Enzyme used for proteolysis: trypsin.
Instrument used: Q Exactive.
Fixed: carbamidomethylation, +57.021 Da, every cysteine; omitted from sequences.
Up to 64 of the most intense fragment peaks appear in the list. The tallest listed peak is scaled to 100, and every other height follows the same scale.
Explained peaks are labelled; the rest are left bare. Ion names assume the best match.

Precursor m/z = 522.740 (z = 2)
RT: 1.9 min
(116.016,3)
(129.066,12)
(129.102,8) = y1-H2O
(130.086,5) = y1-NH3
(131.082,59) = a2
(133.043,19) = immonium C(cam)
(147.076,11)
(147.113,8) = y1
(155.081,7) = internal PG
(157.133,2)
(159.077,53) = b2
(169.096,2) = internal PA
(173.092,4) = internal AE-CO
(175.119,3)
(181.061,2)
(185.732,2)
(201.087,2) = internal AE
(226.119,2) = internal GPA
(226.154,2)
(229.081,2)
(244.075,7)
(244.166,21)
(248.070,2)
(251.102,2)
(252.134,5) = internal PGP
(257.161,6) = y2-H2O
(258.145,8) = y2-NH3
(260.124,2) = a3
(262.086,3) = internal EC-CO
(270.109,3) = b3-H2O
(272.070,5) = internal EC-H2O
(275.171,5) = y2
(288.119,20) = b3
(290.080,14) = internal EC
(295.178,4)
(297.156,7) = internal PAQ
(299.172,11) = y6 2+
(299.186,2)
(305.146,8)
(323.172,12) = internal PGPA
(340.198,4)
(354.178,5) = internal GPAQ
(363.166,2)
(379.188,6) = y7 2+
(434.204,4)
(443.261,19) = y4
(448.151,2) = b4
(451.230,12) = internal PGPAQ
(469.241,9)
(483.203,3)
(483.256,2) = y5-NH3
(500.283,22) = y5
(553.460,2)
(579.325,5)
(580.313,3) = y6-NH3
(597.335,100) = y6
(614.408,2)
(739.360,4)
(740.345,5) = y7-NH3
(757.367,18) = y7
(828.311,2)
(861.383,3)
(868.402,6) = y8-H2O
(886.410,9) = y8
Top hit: SAECPGPAQK
Conf.: probable
PTMs: only the fixed ones
Backbone bonds with an ion: 7 of 9
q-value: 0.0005
Measured neutral mass: 1043.465 Da